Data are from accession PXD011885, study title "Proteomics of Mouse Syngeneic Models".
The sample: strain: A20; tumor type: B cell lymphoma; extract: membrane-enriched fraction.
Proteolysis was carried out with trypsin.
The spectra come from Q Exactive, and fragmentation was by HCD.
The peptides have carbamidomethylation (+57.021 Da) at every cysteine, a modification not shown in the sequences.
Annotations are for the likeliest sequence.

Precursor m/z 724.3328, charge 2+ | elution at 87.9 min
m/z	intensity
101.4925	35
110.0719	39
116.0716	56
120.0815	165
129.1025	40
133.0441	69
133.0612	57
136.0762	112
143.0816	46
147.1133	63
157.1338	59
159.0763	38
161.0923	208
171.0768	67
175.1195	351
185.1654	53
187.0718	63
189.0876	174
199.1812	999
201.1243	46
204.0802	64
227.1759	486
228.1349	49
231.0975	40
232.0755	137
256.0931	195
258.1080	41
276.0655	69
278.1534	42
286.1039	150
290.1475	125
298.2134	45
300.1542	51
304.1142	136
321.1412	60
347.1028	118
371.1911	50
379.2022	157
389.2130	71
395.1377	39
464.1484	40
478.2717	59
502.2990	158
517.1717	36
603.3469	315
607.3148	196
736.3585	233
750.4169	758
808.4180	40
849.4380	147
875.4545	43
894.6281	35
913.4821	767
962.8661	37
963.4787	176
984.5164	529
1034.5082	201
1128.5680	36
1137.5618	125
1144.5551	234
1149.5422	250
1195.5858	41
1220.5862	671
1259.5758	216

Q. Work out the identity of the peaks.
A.
175.1195,y1
290.1475,y2
389.2130,y3
502.2990,y4
603.3469,y5
750.4169,y6
913.4821,y7
984.5164,y8
1144.5551,y9
1259.5758,y10
189.0876,b2
304.1142,b3
464.1484,b4
171.0768,b2-H2O
286.1039,b3-H2O
517.1717,b5-H2O
161.0923,a2
204.0802,internal-CA-CO
232.0755,internal-CA
276.0655,internal-DC
347.1028,internal-DCA
395.1377,internal-CAY
120.0815,imm F
133.0441,imm C(cam)
136.0762,imm Y

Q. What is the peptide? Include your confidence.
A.
#1 TSDCAYFTLVDR [0.99]
Probable co-eluting peptide: LLADANLEEVTMK, 2+, precursor 723.88. Ions: y1 147.1133, b2 227.1759, y2 278.1534, b3 298.2134, y3 379.2022, y4 478.2717, y5 607.3148, y6 736.3585, y7 849.4380, y8 963.4787, y10 1149.5422, y11 1220.5862